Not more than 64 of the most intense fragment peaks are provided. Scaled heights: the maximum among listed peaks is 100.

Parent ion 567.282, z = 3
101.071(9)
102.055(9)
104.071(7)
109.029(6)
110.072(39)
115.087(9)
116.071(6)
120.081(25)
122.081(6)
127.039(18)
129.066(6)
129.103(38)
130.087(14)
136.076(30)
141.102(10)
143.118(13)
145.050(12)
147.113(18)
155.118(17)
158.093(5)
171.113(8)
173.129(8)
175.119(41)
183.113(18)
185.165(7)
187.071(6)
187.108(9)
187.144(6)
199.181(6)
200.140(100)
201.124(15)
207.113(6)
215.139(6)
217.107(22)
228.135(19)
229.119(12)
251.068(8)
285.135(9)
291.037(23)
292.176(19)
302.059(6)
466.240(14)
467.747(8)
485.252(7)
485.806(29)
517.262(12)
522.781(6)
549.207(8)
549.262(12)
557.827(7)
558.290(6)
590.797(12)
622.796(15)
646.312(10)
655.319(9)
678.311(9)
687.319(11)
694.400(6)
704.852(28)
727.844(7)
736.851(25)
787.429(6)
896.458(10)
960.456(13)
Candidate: NIVEFHSDHM(ox)K(cm)IR
Estimated confidence: moderate, 70%
Fragment ions:
E immonium: 102.055
H immonium: 110.072
F immonium: 120.081
y_1-NH3: 158.093
y_1: 175.119
a_2: 200.140
b_2: 228.135
y_8-CH4SO^2: 517.262
y_8^2: 549.262
y_9-CH4SO^2: 590.797
y_9^2: 622.796
y_10-CH4SO^2: 655.319
y_10-H2O^2: 678.311
y_10^2: 687.319
y_5-CH4SO: 694.400
y_11-CH4SO^2: 704.852
y_11-H2O^2: 727.844
y_11^2: 736.851
y_7-CH4SO: 896.458
y_7: 960.456

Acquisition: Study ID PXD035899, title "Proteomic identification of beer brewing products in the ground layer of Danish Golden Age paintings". Experimental condition: material: painting ground layer (canvas). The proteins underwent trypsin digestion. Spectra were recorded on Q Exactive HF using HCD fragmentation.